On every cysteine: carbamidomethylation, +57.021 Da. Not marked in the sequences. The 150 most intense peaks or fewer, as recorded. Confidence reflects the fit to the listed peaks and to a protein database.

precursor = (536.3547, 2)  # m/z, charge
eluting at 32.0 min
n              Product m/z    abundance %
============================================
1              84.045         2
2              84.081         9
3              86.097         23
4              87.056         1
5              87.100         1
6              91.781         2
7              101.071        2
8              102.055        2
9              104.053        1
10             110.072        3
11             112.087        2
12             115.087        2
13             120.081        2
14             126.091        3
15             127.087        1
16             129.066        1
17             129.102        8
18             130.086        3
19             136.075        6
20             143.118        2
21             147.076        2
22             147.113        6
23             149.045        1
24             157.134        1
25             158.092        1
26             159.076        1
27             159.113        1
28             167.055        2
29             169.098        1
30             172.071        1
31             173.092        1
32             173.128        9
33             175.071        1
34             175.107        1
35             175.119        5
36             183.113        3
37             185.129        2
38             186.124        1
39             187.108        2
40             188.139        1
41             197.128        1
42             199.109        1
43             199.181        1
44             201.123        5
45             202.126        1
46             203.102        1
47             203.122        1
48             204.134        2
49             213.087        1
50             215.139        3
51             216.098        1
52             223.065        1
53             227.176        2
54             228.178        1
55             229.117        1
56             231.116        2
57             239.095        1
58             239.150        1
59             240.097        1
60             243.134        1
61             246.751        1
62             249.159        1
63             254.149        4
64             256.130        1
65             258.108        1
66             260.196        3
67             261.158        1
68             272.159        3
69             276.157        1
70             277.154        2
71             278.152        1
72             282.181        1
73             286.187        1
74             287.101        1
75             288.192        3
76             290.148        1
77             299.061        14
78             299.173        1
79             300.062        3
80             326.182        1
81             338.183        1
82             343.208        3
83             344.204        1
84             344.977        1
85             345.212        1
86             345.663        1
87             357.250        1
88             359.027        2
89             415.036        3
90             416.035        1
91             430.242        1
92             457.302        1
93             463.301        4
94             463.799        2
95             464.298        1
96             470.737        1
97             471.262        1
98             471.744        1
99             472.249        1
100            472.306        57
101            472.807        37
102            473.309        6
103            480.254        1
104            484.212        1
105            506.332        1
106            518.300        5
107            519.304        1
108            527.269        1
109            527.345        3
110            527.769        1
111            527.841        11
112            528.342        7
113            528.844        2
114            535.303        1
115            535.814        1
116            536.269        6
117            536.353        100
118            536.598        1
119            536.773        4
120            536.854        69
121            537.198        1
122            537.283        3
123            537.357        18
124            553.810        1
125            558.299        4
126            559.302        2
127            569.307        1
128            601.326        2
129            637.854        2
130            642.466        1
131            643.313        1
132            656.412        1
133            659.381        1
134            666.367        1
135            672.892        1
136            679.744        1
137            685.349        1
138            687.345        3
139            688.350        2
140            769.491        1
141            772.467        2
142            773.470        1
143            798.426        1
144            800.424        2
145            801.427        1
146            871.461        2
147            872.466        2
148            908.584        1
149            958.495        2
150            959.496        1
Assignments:
147.113 → y1 +K
642.466 → y5
175.071 → b2 +SS
430.242 → b4 +VR
656.412 → b6 +LL
769.491 → b7 +I
463.301 → b8^2 +R
129.102 → y1-H2O
130.086 → y1-NH3
286.187 → y2-NH3
256.130 → b3-H2O
908.584 → b8-NH3
147.076 → a2
527.345 → precursor-H2O^2
527.841 → precursor-NH3^2
536.353 → precursor^2
84.081 → imm K-NH3
86.097 → imm L/I
112.087 → imm R-NH3
87.100 → imm L/I isotope
463.799 → b8^2 isotope
464.298 → b8^2 2nd isotope
528.342 → precursor-NH3^2 isotope
528.844 → precursor-NH3^2 2nd isotope
536.854 → precursor^2 isotope
537.357 → precursor^2 2nd isotope
Candidates:
1. SSVRLLIRK - probable
Elemental formula: C47H90N16O12 | Share of listed intensity explained: 47% | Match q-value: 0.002 | Species: Mus musculus | Neutral mass: 1070.695 Da | Stretches of unproven order: V3-R4

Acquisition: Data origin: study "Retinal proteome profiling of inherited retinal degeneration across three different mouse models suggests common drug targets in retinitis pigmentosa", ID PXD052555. Organism: Mus musculus. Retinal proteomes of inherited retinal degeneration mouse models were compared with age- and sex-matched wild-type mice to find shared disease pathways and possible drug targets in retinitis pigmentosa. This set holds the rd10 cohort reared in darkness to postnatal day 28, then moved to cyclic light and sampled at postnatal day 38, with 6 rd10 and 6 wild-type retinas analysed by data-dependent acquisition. Protein digestion was performed with trypsin. Peptides were fragmented with HCD and the spectra were recorded on Q Exactive.